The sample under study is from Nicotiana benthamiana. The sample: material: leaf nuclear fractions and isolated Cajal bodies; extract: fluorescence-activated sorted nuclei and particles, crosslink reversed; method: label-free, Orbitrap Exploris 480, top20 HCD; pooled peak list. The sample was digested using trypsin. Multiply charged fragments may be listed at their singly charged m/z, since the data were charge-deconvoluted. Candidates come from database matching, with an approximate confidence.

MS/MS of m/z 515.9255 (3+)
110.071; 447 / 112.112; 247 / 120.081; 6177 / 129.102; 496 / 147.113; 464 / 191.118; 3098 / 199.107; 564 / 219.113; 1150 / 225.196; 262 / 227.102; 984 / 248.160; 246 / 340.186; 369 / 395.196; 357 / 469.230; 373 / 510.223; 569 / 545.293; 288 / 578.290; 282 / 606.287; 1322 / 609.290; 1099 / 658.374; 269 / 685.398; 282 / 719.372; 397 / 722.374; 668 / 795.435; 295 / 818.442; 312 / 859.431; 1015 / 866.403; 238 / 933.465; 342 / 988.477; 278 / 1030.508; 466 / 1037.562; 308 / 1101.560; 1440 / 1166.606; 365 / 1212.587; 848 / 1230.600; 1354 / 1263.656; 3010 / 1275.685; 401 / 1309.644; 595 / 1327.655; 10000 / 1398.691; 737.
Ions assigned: 147.113 = y1 +K | 248.160 = y2 +T | 395.196 = y3 +M(+15.99) | 510.223 = y4 +D | 609.290 = y5 +V | 722.374 = y6 +L | 859.431 = y7 +H | 988.477 = y8 +E | 1101.560 = y9 +L | 1230.600 = y10 +E | 1327.655 = y11 +P | 1398.691 = y12 +A | 219.113 = b2 +FA | 129.102 = y1-18 | 545.293 = y5-64 | 658.374 = y6-64 | 795.435 = y7-64 | 1037.562 = y9-64 | 1166.606 = y10-64 | 1212.587 = y10-18 | 1263.656 = y11-64 | 1309.644 = y11-18 | 191.118 = a2 | 199.107 = internal PE-28 | 227.102 = internal PE | 340.186 = internal PEL | 469.230 = internal PELE | 606.287 = internal PELEH | 719.372 = internal PELEHL | 110.071 = imm. H | 120.081 = imm. F
Ranking:
  FAPELEHLVDM(+15.99)TK [0.99]
Elemental formula: C69H108N16O22S
Calculated mass: 1544.7545 Da
Error: +0.1 ppm
Matched intensity: 93%
Bond coverage: 12 of 12
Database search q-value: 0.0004
Order taken from the database: none